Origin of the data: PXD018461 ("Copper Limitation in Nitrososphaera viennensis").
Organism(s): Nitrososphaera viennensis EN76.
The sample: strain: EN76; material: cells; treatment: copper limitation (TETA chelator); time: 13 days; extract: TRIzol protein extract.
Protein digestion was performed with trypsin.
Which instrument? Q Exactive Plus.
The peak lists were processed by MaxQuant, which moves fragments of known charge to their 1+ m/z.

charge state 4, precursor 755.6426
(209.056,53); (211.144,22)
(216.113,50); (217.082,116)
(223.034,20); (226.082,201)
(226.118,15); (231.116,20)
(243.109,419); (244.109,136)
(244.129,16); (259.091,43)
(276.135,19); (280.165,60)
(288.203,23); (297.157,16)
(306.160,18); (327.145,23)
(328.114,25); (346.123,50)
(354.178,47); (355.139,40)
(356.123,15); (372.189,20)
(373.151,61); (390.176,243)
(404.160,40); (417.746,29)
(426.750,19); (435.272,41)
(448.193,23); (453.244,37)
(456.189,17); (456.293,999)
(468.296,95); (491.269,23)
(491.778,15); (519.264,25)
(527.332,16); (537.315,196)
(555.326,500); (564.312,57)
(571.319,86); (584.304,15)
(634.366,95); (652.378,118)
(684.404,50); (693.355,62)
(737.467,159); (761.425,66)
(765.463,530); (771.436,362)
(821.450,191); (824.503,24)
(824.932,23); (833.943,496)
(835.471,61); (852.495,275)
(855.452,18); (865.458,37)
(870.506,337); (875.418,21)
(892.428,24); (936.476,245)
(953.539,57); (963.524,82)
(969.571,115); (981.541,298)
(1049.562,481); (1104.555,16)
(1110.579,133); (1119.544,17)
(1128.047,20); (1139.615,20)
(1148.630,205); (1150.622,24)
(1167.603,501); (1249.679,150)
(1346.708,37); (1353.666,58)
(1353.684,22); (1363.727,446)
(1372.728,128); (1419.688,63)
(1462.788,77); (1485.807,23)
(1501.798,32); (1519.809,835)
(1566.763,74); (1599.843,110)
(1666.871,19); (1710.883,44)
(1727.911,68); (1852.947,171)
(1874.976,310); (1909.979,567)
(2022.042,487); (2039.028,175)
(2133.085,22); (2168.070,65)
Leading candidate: RPTISPLSEEGWFGVNTVIDKEEFIR (confidence 0.99)
Chemical formula: C137H211N35O42 | Theoretical neutral mass: 3018.5451 Da | Mass error: -1.3 ppm | Explained intensity: 63% | From protein: ATP phosphoribosyltransferase (hisG, A0A060HMB2) | Residues: 272-297 | Organism: Nitrososphaera viennensis | Precursor neutral mass: 3018.541 Da | Order not fixed by the main ion series: R1-I4, I25-R26
Matched peaks:
- 211.144: internal PL
- 216.113: internal GW-CO
- 217.082: internal SE
- 244.109: internal GW
- 244.129: internal DK
- 259.091: internal EE
- 288.203: y_2
- 328.114: internal SEE-H2O
- 346.123: internal SEE
- 355.139: internal EGW-H2O
- 372.189: internal GVNT
- 373.151: internal EGW
- 417.746: b_8-H2O²⁺
- 426.750: b_8²⁺
- 435.272: y_3
- 468.296: b_4
- 491.269: b_9²⁺
- 527.332: a_5
- 537.315: b_5-H2O
- 555.326: b_5
- 564.312: y_4
- 584.304: b_11²⁺
- 634.366: b_6-H2O
- 652.378: b_6
- 693.355: y_5
- 737.467: a_7
- 765.463: b_7
- 821.450: y_6
- 824.503: a_8
- 824.932: y_14-H2O²⁺
- 833.943: y_14²⁺
- 835.471: b_8-NH3
- 852.495: b_8
- 936.476: y_7
- 953.539: a_9
- 963.524: b_9-H2O
- 981.541: b_9
- 1049.562: y_8
- 1110.579: b_10
- 1119.544: y_19-NH3²⁺
- 1128.047: y_19²⁺
- 1148.630: y_9
- 1167.603: b_11
- 1249.679: y_10
- 1346.708: y_11-NH3
- 1353.684: b_12
- 1363.727: y_11
- 1462.788: y_12
- 1501.798: y_13-H2O
- 1519.809: y_13
- 1666.871: y_14
- 1852.947: y_15
- 1909.979: y_16
- 2039.028: y_17
- 2168.070: y_18